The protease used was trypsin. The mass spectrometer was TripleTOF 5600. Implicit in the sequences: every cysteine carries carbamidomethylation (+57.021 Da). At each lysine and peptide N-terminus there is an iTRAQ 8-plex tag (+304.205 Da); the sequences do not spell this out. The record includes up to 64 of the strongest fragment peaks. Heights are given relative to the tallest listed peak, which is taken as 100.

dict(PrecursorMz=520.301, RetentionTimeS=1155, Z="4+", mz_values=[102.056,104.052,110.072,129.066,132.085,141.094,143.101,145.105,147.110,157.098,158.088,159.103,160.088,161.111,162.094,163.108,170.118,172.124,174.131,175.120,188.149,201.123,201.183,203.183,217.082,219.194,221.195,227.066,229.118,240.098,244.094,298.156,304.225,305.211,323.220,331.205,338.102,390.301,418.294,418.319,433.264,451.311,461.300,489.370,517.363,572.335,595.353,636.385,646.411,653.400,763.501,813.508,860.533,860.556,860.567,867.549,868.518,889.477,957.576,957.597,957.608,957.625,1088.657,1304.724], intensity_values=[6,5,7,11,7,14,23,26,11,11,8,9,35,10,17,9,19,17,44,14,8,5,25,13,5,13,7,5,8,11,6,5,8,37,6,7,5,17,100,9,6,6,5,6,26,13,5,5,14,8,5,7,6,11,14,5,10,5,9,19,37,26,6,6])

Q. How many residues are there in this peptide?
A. 13 residues long.

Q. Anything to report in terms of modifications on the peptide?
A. Negative.

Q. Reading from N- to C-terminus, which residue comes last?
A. Arginine, R.

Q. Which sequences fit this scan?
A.
1. IVEQDTMPPKGVR	99%

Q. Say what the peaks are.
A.
102.056: E immonium
104.052: M immonium
175.120: y1
305.211: tag ion
331.205: y3
390.301: a1
418.294: b1
489.370: a2
517.363: b2
595.353: y8(2+)
646.411: b3
763.501: y4
860.567: y5
889.477: b5
957.608: y6
1088.657: y7
1304.724: y9